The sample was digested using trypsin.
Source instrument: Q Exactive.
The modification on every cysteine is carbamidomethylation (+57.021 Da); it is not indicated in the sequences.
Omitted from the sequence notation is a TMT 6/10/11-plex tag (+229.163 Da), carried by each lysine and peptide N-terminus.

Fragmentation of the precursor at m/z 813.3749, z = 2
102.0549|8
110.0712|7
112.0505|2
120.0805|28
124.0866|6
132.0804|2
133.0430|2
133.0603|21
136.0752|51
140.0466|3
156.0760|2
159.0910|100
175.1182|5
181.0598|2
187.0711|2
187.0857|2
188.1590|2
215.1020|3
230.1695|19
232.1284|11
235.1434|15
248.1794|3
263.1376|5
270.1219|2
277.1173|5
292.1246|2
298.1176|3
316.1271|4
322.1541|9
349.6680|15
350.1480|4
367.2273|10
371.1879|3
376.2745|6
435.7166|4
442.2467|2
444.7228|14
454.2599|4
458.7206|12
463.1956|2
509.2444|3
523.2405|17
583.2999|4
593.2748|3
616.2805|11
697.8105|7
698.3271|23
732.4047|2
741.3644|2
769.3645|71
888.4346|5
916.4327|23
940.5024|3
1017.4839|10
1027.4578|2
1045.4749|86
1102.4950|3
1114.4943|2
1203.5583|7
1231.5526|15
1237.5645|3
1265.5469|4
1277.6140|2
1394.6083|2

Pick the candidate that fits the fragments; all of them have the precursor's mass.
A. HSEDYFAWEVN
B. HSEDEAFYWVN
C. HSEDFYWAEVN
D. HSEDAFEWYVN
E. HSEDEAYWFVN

Candidate D: HSEDAFEWYVN.

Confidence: 99%
Annotation: 102.0549 is immonium E | 110.0712 is immonium H | 120.0805 is immonium F | 133.0603 is y1 | 136.0752 is immonium Y | 159.0910 is immonium W | 187.0711 is internal DA | 215.1020 is y2-17 | 230.1695 is intact tag | 232.1284 is y2 | 235.1434 is internal YV-28 | 263.1376 is internal YV | 277.1173 is internal FE | 298.1176 is internal EW-18 | 316.1271 is internal EW | 322.1541 is internal WY-28 | 350.1480 is internal WY | 367.2273 is b1 | 454.2599 is b2 | 458.7206 is b6^2+ | 463.1956 is internal FEW | 523.2405 is b7^2+ | 583.2999 is b3 | 616.2805 is b8^2+ | 697.8105 is b9^2+ | 698.3271 is b4 | 741.3644 is a5 | 769.3645 is b5 | 888.4346 is a6 | 916.4327 is b6 | 1017.4839 is a7 | 1027.4578 is b7-18 | 1045.4749 is b7 | 1203.5583 is a8 | 1231.5526 is b8 | 1394.6083 is b9